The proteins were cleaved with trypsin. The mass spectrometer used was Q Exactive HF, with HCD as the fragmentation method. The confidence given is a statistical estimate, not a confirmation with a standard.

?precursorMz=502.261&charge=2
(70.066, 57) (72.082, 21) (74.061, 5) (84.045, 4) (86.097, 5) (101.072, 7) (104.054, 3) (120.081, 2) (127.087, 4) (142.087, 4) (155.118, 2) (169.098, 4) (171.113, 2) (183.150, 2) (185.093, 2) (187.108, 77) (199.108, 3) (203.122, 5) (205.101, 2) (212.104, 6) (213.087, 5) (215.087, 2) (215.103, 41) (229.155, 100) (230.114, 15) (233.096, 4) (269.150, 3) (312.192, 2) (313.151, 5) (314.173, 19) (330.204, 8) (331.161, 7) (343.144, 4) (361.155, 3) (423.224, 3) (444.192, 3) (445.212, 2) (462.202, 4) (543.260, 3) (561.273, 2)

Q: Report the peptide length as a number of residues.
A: Its length is 9 residues.

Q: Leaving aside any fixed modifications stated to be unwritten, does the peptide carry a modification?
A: No modifications to list.

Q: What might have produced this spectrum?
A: DVVMTQTPL 95%

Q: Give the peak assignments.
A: 229.155 [y2] | 187.108 [a2] | 70.066 [Imm-P] | 215.103 [b2] | 72.082 [Imm-V] | 314.173 [b3] | 230.114 [int(TQ)] | 330.204 [y3] | 331.161 [int(TQT)] | 101.072 [Imm-Q] | 212.104 [int(TQ-18)] | 86.097 [Imm-L/I] | 74.061 [Imm-T] | 313.151 [int(TQT-18)] | 233.096 [int(MT)] | 462.202 [int(MTQT)] | 84.045 [Imm-Q-17] | 343.144 [int(MTQ-18)] | 104.054 [Imm-M] | 199.108 [int(TP)] | 361.155 [int(MTQ)] | 312.192 [y3-18] | 445.212 [b4] | 215.087 [int(MT-18)] | 205.101 [int(MT-28)] | 171.113 [int(TP-28)]

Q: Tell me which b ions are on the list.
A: b2, b3 and b4.

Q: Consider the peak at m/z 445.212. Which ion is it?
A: Ion b4 is the peak at m/z 445.212: the first 4 residues (DVVM), charge 1+.

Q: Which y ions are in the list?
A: y2 and y3.

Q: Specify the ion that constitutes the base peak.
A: At m/z 229.155 the ion is y2, which denotes the last 2 residues (PL), charge 1+.